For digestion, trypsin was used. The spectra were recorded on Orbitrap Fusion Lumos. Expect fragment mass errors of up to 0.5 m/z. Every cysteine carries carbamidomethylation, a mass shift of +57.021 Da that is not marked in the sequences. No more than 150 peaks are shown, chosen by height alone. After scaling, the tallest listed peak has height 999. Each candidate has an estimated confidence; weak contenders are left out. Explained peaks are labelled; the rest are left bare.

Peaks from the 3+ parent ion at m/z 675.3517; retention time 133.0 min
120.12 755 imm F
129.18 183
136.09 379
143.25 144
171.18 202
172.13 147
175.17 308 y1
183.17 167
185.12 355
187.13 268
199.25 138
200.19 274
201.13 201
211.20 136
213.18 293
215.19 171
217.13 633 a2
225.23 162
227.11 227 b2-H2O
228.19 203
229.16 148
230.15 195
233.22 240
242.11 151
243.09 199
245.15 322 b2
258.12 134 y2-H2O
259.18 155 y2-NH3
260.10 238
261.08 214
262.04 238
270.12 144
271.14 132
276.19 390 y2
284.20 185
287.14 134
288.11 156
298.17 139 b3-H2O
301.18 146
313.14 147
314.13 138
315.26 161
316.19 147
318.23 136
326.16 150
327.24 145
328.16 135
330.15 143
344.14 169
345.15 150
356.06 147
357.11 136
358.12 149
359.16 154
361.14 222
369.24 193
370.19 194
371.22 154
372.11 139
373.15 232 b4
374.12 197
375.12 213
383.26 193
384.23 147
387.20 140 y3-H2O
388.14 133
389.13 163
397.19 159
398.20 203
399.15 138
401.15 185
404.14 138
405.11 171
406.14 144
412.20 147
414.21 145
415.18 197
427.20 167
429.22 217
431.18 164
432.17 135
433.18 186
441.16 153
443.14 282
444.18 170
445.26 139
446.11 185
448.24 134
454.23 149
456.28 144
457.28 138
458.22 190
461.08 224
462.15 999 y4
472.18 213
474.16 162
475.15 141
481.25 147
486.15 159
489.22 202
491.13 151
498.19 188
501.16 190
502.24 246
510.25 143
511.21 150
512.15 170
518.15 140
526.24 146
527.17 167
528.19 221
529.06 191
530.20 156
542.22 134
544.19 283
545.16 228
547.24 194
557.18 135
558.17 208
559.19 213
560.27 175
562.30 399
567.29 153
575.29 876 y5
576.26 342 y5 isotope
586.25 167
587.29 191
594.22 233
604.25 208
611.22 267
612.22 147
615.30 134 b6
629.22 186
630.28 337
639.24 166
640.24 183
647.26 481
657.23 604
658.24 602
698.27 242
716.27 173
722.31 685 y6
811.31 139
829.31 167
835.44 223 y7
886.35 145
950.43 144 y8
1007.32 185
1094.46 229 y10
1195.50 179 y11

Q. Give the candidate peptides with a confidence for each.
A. MIAGLETITSGDLFIGETR, 0.99

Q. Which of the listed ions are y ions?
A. y1, y2, y4, y5, y6, y7, y8, y10 and y11.

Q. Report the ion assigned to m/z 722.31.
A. The peak at m/z 722.31 belongs to y6, i.e. the last 6 residues (FIGETR), charge 1+.

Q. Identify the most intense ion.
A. At m/z 462.15: y4, corresponding to the last 4 residues (GETR), charge 1+.